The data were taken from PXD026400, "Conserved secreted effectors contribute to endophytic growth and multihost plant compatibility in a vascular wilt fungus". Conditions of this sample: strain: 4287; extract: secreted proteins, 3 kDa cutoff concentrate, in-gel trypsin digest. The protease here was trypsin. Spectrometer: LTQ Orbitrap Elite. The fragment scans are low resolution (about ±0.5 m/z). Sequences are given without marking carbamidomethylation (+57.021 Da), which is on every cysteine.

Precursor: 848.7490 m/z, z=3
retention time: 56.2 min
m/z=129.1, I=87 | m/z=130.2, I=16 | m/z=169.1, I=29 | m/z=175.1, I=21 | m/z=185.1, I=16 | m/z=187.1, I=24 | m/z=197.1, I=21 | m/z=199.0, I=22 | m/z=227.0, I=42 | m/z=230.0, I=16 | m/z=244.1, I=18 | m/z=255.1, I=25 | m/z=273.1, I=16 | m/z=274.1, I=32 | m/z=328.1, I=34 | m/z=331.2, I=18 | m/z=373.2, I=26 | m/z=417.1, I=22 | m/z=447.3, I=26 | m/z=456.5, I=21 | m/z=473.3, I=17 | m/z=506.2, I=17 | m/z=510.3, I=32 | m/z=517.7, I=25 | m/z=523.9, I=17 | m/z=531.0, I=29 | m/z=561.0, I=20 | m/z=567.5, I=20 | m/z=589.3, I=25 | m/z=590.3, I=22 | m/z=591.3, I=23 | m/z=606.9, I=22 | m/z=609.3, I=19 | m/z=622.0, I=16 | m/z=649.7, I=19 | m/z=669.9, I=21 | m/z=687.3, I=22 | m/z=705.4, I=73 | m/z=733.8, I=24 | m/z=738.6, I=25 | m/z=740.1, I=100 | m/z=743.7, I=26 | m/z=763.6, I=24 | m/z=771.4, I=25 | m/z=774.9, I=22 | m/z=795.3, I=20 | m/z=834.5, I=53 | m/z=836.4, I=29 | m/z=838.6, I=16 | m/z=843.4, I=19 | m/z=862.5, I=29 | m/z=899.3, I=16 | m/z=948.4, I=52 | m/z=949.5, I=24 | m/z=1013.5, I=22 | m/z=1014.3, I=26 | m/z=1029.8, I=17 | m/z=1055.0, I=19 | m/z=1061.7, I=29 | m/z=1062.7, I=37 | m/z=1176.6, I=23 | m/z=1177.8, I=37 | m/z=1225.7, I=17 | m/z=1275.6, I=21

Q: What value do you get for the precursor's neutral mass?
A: 2543.225 Da, from (m/z − 1.00728) × 3.

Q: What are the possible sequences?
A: GAGSFVNEHEIKVDLNEGGETSVR
Certainty: secure, 99%

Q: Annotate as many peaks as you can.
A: b2 at 129.1, y1 at 175.1, b4-18 at 255.1, b4 at 273.1, y2 at 274.1, y5 at 591.3, y7-18 at 687.3, y7 at 705.4, y8 at 834.5, b9 at 899.3, y9 at 948.4, y9 iso1 at 949.5, y18^2 at 1013.5, y10 at 1061.7, y19^2 at 1062.7, y11 at 1176.6, y12 at 1275.6